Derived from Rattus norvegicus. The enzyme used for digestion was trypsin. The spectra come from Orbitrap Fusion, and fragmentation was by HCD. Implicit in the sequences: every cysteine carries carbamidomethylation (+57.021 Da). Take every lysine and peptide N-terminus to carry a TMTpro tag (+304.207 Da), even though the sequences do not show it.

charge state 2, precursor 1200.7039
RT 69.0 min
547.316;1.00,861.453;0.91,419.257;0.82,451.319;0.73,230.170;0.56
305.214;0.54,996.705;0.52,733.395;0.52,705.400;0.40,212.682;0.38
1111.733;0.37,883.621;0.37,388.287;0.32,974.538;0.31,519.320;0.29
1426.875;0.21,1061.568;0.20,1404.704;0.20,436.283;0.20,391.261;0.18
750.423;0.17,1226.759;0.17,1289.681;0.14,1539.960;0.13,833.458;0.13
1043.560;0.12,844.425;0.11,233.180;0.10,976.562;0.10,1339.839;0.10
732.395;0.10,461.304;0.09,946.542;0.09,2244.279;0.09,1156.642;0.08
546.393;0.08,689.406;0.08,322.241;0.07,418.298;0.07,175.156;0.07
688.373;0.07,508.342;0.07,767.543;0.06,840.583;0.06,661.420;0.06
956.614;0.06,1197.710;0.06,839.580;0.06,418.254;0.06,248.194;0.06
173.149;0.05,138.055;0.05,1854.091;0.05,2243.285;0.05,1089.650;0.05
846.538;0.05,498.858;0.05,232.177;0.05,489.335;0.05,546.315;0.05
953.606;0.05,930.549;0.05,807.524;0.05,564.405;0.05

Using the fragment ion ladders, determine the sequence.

The precursor ion at m/z 1200.7039 carries charge 2+, so its neutral mass is 2399.393 Da.

Reading from the C-terminal end, the y series starts at water plus a proton (19.018):
y1 451.319: +432.301 = K(+304.21)
y2 883.621: +432.302 = K(+304.21)
y3 996.705: +113.084 = L/I
y4 1111.733: +115.028 = D
y5 1226.759: +115.026 = D
y6 1339.839: +113.080 = L/I
y7 1426.875: +87.036 = S
y8 1539.960: +113.085 = L/I
y10 1854.091: +314.131 = possibly Q + W (order not shown)
From the last y ion to the intact peptide (MH+): 546.31 = possibly N + Q, after taking off the terminal +304.21 (order not shown)

b series, reading in from the N-terminus, initial value a proton (1.007):
b1 419.257: +418.250 = N with the terminal +304.21
b2 547.316: +128.059 = Q
b3 733.395: +186.079 = W
b4 861.453: +128.058 = Q
b5 974.538: +113.085 = L/I
b6 1061.568: +87.030 = S
b8 1289.681: +228.113 = possibly D + L/I, or E + V, or M + P (order not shown)
b9 1404.704: +115.023 = D
What is left from the last b ion to MH+ less water: 977.69 = a gap that this step does not resolve

Answer: the peptide is NQWQLSLDDLKK, with calculated mass 2399.399 Da. The ladders do not distinguish L from I.

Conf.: 0.99
Peak assignments:
  547.316 b2
  861.453 b4
  419.257 b1
  451.319 y1
  305.214 cleaved tag
  996.705 y3
  733.395 b3
  705.400 a3
  1111.733 y4
  883.621 y2
  974.538 b5
  519.320 a2
  1426.875 y7
  1061.568 b6
  1404.704 b9
  391.261 a1
  1226.759 y5
  1289.681 b8
  1539.960 y8
  833.458 a4
  1043.560 b6-H2O
  844.425 b4-NH3
  1339.839 y6
  946.542 a5
  1156.642 b7-H2O
  546.393 internal LK
  661.420 y6-H2O²⁺
  1854.091 y10